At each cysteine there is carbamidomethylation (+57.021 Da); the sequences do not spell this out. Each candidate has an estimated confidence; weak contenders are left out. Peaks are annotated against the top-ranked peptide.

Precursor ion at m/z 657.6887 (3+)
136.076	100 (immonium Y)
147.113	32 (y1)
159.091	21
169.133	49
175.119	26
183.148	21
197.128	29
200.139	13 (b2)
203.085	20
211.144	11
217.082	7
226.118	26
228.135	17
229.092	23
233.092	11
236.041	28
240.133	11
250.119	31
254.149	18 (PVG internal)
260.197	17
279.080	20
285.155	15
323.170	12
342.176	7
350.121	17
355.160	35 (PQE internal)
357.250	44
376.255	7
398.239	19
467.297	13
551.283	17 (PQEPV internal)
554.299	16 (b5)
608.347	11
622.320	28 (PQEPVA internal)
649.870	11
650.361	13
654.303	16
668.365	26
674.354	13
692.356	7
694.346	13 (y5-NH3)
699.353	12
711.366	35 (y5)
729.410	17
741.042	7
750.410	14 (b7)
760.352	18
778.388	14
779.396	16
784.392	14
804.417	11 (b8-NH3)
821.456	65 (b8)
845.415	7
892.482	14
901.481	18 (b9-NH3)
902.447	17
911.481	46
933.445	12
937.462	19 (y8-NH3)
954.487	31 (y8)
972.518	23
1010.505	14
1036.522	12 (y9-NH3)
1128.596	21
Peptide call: AKPQEPVAPVGSVYEK[Carbamyl]TK (prob. 30%); or other (prob. 70%)

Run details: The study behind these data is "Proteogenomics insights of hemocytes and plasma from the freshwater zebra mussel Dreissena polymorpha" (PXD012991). Sample: Dreissena polymorpha. Digested with trypsin. Recorded on Q Exactive.